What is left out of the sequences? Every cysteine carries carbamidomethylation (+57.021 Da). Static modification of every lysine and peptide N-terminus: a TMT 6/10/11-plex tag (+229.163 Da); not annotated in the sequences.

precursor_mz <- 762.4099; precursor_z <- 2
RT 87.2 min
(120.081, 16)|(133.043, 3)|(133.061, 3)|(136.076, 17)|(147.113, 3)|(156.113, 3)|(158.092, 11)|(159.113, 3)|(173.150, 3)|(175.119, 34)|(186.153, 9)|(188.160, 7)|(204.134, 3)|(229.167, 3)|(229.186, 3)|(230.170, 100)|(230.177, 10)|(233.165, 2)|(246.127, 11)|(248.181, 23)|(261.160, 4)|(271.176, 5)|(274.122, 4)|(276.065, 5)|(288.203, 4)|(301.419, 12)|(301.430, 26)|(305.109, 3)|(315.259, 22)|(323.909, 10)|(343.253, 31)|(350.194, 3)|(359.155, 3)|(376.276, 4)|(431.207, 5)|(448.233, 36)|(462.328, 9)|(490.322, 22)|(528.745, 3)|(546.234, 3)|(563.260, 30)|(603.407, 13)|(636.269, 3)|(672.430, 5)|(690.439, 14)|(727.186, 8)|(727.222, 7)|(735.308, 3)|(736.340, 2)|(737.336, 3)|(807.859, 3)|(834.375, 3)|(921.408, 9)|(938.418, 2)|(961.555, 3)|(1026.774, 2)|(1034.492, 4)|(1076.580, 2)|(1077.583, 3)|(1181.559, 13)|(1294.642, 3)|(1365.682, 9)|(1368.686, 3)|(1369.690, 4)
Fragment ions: 175.12 y1; 288.20 y2; 448.23 y3; 563.26 y4; 735.31 y6; 834.38 y7; 921.41 y8; 1034.49 y9; 1181.56 y10; 343.25 b1; 490.32 b2; 603.41 b3; 690.44 b4; 961.56 b7; 1076.58 b8; 158.09 y1-NH3; 271.18 y2-NH3; 431.21 y3-NH3; 546.23 y4-NH3; 359.16 y6-H2O^2; 672.43 b4-H2O; 315.26 a1; 462.33 a2; 233.17 internal FL-CO; 246.13 internal CL-CO; 261.16 internal FL; 274.12 internal CL; 276.07 internal DC; 120.08 F immonium; 133.04 C(cam) immonium; 230.17 intact tag; 1077.58 b8 13C
Sequences that fit:
1. LFLSVGDDCLR (very strong)
PTMs: only the fixed ones
Formula: C64[13C]4H111N16[15N]O20S
Calculated monoisotopic mass: 1522.8017 Da
Precursor error: +2.4 ppm
Matched intensity: 68%
Backbone bonds with an ion: 9 of 10
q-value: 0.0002
Taxon: Mus musculus
Observed mass: 1522.805 Da

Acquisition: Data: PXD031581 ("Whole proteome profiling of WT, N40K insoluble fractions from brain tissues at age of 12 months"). Sample from Mus musculus. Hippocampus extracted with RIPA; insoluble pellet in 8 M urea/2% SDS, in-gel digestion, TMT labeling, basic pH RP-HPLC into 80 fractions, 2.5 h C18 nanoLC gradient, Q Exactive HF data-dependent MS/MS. The sample: run type: fraction series; material: hippocampus; time: 12 months of age; extract: RIPA-insoluble fraction (8 M urea, 2% SDS); tmt mix: wild type and N40K transgenic; fraction: 28. The enzyme used for digestion was trypsin. Fragmentation was carried out by HCD, with Q Exactive HF as the instrument.